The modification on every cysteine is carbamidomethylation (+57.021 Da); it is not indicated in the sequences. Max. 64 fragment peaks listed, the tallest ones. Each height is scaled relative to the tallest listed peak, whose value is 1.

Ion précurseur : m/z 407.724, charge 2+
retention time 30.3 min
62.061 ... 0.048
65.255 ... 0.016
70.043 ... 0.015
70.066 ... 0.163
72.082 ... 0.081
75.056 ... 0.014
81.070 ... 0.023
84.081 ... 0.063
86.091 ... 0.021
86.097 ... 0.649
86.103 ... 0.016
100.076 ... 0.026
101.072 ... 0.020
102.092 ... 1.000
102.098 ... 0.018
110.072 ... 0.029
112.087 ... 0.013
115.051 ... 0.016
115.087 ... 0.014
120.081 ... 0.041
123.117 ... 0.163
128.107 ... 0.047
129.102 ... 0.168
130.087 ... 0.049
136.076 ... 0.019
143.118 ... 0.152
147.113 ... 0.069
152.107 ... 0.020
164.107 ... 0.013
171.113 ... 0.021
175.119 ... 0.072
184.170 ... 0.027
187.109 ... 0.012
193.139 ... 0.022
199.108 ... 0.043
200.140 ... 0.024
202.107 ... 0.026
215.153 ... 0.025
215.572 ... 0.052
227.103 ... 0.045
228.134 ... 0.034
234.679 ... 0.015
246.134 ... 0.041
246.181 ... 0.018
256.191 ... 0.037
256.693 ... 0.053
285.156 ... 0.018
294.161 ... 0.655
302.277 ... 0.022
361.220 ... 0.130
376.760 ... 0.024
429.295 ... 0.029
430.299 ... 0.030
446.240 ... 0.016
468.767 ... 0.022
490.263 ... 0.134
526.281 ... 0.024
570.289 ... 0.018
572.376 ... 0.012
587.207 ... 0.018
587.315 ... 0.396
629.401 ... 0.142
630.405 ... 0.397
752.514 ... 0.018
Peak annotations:
  70.066 imm P
  72.082 imm V
  86.097 imm L/I
  112.087 imm R-17
  115.051 b2
  143.118 internal GL-28
  171.113 internal GL
  175.119 y1
  187.109 internal SV
  199.108 internal PE-28
  200.140 a3
  227.103 internal PE
  228.134 b3
  285.156 y5-18^2+
  294.161 y5^2+
  361.220 y3
  490.263 y4
  570.289 y5-17
  587.315 y5
Sequence: GGLPESVR
Conf.: 95%
Next best: none found
Formula: C34H59N11O12; Calculated mass: 813.4345 Da; Backbone bonds with an ion: 5 of 7; Species: Ectocarpus siliculosus; Measured neutral mass: 813.433 Da

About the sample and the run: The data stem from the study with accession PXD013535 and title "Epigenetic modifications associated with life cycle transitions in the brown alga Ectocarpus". Sample origin: Ectocarpus siliculosus. The sample: strain: Ec32; material: histones from isolated nuclei; extract: acid-extracted histones, SDS-PAGE gel band, protease digest. Protein digestion was performed with trypsin. Which instrument and fragmentation? Q Exactive HF-X and HCD.